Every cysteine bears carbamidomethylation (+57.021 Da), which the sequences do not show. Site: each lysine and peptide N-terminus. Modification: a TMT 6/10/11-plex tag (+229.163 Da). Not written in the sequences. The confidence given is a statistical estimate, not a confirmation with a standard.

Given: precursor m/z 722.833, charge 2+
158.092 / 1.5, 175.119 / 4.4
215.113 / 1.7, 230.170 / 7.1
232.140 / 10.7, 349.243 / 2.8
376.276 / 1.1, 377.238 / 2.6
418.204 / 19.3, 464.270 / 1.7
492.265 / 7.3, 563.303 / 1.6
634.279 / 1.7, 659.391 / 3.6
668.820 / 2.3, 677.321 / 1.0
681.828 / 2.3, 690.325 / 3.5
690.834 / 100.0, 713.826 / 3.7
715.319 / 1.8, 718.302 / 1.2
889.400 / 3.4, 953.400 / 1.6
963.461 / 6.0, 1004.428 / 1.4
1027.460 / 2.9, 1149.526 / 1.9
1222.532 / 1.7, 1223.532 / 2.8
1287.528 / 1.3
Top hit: FDAM[Oxidation]TTDGEGR (near certain, 99%)
Molecular formula: C56[13C]4H94N15[15N]O23S
Calculated mass: 1443.6503 Da
Explained intensity: 90%
Bond coverage: 7 of 10
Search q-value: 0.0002
Protein match: (4Fe-4S)-binding protein (DQK91_17285, A0A6P1ZDW0)
Taxon: Oceanidesulfovibrio marinus
Neutral mass: 1443.651 Da
Fragment ions: 175.12 = y1; 232.14 = y2; 418.20 = y4; 634.28 = y6; 953.40 = y9; 377.24 = b1; 492.27 = b2; 563.30 = b3; 1027.46 = b7; 158.09 = y1-NH3; 215.11 = y2-NH3; 718.30 = y7-NH3; 889.40 = y9-CH4SO; 1004.43 = y10-CH4SO; 963.46 = b7-CH4SO; 1149.53 = b9-CH4SO; 349.24 = a1; 464.27 = a2; 690.83 = precursor-CH4SO²⁺; 713.83 = precursor-H2O²⁺; 230.17 = tag ion

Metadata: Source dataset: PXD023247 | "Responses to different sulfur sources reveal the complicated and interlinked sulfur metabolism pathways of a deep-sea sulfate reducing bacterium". Biological source: Oceanidesulfovibrio marinus. The enzyme used for digestion was trypsin. Instrument: Q Exactive Plus (fragmentation by HCD).